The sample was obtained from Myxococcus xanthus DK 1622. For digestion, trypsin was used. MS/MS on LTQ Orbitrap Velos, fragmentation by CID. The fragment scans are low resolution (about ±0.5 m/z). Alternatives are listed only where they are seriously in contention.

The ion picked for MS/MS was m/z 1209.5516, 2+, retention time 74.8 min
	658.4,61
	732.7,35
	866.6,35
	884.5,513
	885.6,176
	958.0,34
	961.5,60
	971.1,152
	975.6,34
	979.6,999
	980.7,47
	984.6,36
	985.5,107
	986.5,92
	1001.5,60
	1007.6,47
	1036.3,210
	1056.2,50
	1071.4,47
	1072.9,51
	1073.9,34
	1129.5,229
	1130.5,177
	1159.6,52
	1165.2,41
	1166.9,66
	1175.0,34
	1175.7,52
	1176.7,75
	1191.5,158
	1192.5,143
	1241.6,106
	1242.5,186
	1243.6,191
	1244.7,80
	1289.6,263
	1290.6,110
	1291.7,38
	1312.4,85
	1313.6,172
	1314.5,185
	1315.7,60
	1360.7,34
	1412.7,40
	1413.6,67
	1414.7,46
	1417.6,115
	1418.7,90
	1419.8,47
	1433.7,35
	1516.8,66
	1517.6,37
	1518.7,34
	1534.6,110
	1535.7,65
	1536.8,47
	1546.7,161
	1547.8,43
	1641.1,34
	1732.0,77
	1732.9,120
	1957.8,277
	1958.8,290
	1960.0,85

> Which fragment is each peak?
658.4 [y(5)] | 884.5 [y(7)] | 985.5 [y(8)] | 1289.6 [y(11)] | 1360.7 [y(12)] | 1417.6 [y(13)] | 1546.7 [y(14)] | 1957.8 [y(18)] | 979.6 [y(18)++] | 1036.3 [y(19)++] | 1001.5 [b(9)] | 1433.7 [b(14)] | 1534.6 [b(15)] | 1129.5 [y(10) or b(11)] | 885.6 [y(7) 13C] | 1290.6 [y(11) 13C] | 1418.7 [y(13) 13C] | 1535.7 [b(15) 13C] | 1547.8 [y(14) 13C] | 1958.8 [y(18) 13C]

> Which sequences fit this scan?
* FEALPEGQEGAC[+57.0215]GSTPEEQLLR (0.90)

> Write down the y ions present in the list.
y5, y7, y8, y11, y12, y13, y14, y18 and y19.

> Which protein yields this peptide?
TonB-dependent receptor (MXAN_1450, Q1DCB6), residues 553 to 574.

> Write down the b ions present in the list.
b9, b14 and b15.

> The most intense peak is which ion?
The peak at m/z 979.6 belongs to y(18)++, i.e. the last 18 residues (PEGQEGACGSTPEEQLLR), charge 2+.